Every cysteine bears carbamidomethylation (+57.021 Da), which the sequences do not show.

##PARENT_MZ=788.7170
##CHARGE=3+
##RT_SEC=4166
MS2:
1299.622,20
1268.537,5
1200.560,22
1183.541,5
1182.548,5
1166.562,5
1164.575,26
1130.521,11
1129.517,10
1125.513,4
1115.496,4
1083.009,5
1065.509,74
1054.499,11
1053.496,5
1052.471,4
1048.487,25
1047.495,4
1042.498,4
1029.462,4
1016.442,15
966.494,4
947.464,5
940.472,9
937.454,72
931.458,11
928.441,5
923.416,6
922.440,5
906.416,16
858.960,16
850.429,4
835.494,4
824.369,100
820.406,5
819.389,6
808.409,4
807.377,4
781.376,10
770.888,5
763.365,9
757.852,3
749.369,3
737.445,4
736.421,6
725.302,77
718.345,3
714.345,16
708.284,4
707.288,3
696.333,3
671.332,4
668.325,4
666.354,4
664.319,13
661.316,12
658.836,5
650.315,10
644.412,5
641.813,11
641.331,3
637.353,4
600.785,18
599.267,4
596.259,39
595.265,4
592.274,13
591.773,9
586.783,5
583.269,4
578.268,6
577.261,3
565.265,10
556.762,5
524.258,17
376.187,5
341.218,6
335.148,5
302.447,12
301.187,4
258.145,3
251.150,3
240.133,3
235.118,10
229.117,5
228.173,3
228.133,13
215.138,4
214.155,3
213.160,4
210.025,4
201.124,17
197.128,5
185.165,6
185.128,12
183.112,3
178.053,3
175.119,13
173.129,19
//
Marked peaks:
y1 +R	175.119
y2 +C	335.148
y4 +NF	596.259
y5 +E	725.302
y6 +V	824.369
y7 +L	937.454
y8 +Q	1065.509
y9 +V	1164.575
b2 +AL	185.128
b6	666.354
b7 +D	781.376
b8 +F	928.441
b9 +N	1042.498
b10 +S	1129.517
b10^2+	565.265
b11 +A	1200.560
b11^2+	600.785
b12 +V	1299.622
b12^2+	650.315
b13^2+ +Q	714.345
b14^2+ +L	770.888
y5-H2O	707.288
y8-H2O	1047.495
y8-NH3	1048.487
y8-H2O^2+	524.258
b7-H2O	763.365
b11-H2O	1182.548
b11-NH3	1183.541
b11-H2O^2+	591.773
b11-NH3^2+	592.274
internal-LS-CO	173.129
internal-LS-H2O	183.112
internal-LV-CO	185.165
internal-LS	201.124
internal-LV	213.160
internal-VQ	228.133
internal-VE	229.117
internal-SAV-H2O	240.133
internal-SAV	258.145
internal-VQL	341.218
b10 isotope	1130.521
Peptide matches: {"ALSKHQ[Deamidated]DFNSAVQLVENFCR": "75%"}

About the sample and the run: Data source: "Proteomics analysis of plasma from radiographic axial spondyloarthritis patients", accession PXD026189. This sample is of Homo sapiens origin. Recorded for this sample: material: depleted plasma; treatment: adalimumab; clinical group: axial spondyloarthritis, responder. Digestion was done with trypsin. Mass spectrometer: Q Exactive HF.